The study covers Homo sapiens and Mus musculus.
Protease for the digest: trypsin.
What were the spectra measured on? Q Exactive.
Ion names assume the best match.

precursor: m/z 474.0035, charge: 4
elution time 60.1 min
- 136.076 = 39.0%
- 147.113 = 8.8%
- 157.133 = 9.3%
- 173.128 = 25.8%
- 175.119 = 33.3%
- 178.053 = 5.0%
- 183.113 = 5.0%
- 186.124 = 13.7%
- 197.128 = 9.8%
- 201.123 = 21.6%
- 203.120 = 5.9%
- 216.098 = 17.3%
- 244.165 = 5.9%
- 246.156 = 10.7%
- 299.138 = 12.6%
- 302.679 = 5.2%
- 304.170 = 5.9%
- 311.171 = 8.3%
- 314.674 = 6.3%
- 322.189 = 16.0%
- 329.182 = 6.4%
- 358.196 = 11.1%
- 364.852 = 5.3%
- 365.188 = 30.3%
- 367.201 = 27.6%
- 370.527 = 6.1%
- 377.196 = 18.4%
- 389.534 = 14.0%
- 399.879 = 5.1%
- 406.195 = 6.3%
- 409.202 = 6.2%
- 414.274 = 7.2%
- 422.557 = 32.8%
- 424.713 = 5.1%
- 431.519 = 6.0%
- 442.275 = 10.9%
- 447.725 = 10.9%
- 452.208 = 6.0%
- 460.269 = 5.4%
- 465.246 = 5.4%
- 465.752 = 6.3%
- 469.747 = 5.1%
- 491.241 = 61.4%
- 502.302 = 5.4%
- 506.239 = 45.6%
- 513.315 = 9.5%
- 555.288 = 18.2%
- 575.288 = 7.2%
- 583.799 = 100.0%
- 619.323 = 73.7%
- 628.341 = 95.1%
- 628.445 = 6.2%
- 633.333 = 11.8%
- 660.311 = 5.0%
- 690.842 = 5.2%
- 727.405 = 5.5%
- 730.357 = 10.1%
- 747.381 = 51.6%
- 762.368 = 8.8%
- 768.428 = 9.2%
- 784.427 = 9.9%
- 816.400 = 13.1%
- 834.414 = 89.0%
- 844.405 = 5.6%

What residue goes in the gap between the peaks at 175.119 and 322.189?
Subtraction gives 147.070, which matches the residue mass of phenylalanine (F) (147.068).

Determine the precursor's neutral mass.
Using (m/z − 1.00728) × 4, the mass is 1891.985 Da.

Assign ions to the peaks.
175.12 y1 | 186.12 b3^2 | 304.17 y4^2 | 314.67 b6^2 | 322.19 y2 | 370.53 y9^3 | 389.53 y10^3 | 422.56 y11^3 | 442.28 b4 | 447.73 y7^2 | 469.75 p-NH3^4 | 491.24 y8^2 | 513.32 b5 | 555.29 y9^2 | 575.29 y10-NH3^2 | 583.80 y10^2 | 628.34 b6 | 633.33 y11^2 | 690.84 y12^2 | 727.41 b7 | 784.43 b8

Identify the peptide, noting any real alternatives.
TRLAADVGKSGTEREFR (prob. 0.99)

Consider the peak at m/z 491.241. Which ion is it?
The m/z 491.241 peak is y8^2, meaning the last 8 residues (SGTEREFR), charge 2+.